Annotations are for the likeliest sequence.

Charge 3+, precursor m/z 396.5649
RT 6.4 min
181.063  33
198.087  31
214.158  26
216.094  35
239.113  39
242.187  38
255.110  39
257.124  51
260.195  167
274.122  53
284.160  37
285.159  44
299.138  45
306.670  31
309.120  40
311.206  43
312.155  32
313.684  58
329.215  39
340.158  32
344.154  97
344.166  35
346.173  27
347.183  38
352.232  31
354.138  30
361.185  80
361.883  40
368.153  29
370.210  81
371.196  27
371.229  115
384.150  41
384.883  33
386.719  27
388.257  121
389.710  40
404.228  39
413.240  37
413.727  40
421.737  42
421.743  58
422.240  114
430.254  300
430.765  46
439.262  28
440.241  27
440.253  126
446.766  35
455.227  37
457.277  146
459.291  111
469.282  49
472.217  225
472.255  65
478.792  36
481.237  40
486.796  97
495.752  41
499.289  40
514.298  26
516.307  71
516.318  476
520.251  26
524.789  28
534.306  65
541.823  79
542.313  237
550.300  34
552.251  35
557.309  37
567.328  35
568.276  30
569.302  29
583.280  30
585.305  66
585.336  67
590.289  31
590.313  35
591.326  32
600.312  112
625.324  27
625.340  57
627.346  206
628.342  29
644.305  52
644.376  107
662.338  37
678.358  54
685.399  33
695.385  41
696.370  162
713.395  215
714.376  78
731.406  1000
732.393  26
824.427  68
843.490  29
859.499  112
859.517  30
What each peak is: 260.195 [y2], 388.257 [y3], 459.291 [y4], 516.318 [y5], 644.376 [y6], 731.406 [y7], 859.499 [y8], 430.254 [y8 2+], 486.796 [y9 2+], 216.094 [b2], 457.277 [b4], 242.187 [y2-H2O], 371.229 [y3-NH3], 499.289 [y5-NH3], 627.346 [y6-NH3], 713.395 [y7-H2O], 714.376 [y7-NH3], 421.737 [y8-NH3 2+], 541.823 [y10-H2O 2+], 542.313 [y10-NH3 2+], 198.087 [b2-H2O], 312.155 [b3-NH3], 439.262 [b4-H2O], 440.253 [b4-NH3], 257.124 [int. QGA], 370.210 [int. GAQL]
Best match: SQLKSQGAQLK, 99%
Mods: none
Molecular formula: C50H90N16O17
Theoretical neutral mass: 1186.6670 Da
Precursor error: +4.9 ppm
Backbone bonds with an ion: 8 of 10
Observed mass: 1186.673 Da
Order taken from the database: S1-Q2, L10-K11

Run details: This one is from Mus musculus. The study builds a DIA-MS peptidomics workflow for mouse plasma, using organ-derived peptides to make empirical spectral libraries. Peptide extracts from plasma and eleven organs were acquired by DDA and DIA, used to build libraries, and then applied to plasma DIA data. Experimental condition: material: muscle; extract: endogenous peptide extract. Protease treatment was omitted before the peptides were measured. The experiment used timsTOF HT as its mass spectrometer.